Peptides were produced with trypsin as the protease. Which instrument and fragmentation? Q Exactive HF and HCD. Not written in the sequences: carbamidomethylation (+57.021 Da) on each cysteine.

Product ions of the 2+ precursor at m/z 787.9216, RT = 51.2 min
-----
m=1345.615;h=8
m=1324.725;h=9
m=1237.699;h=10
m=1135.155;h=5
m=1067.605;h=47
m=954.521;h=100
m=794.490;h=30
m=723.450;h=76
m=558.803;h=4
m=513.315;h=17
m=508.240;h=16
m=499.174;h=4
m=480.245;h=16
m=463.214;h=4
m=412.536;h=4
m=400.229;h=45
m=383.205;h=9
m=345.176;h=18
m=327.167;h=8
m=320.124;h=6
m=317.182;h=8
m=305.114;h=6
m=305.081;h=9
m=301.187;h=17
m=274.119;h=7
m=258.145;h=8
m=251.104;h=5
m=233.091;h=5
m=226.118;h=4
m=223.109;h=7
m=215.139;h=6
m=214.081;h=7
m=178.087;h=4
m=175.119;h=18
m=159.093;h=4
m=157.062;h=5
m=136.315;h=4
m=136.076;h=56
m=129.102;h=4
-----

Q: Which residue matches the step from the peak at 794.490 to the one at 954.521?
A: The separation is 160.031, consistent with cysteine (C) with carbamidomethylation at residue mass 160.031.

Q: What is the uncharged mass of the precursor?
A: Subtract 1.00728 from the m/z and multiply the result by 2: 1573.829 Da.

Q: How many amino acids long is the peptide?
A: A total of 14 residues.

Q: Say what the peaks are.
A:
175.12	y1 +R
400.23	y3 +PQ
513.32	y4 +L
723.45	y6 +PI
794.49	y7 +A
954.52	y8 +C
1067.61	y9 +I
1237.70	y11 +GL
1324.73	y12 +S
251.10	b2 +YS
508.24	b5 +SGL
383.21	y3-NH3
233.09	b2-H2O
320.12	b3-H2O
223.11	a2
480.25	a5
226.12	internal PQ
258.15	internal SGL
274.12	internal IC
345.18	internal SSGL
136.08	immonium Y

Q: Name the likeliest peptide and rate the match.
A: YSSGLICAPILPQR, almost certain

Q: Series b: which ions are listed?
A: b2 and b5.